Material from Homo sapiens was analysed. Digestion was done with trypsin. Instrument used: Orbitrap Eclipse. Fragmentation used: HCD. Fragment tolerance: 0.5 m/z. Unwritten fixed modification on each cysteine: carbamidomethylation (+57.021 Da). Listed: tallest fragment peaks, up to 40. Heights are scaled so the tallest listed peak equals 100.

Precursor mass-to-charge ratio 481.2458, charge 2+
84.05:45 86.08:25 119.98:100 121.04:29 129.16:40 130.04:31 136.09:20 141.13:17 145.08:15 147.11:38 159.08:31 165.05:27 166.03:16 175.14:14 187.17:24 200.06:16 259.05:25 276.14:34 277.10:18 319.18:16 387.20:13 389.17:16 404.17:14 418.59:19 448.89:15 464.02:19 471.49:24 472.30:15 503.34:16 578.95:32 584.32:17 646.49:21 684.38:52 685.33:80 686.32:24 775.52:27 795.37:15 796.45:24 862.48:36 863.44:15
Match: VSGDDVIEK
Confidence: 0.99
Monoisotopic mass: 960.4764 Da | Mass error: +0.7 ppm | Explained intensity: 27% | Bonds covered: 5 of 8 | Protein: Reticulon-3 (RTN3, O95197) | Taxon: Homo sapiens | Measured neutral mass: 960.477 Da | Residues whose order the peaks leave open: G3-V6
Peak identities: L/I immonium 86.08, y1-H2O 129.16, y1 147.11, a2 159.08, b2 187.17, y2 276.14, y3 389.17, y7 775.52, y8 862.48, y8 iso1 863.44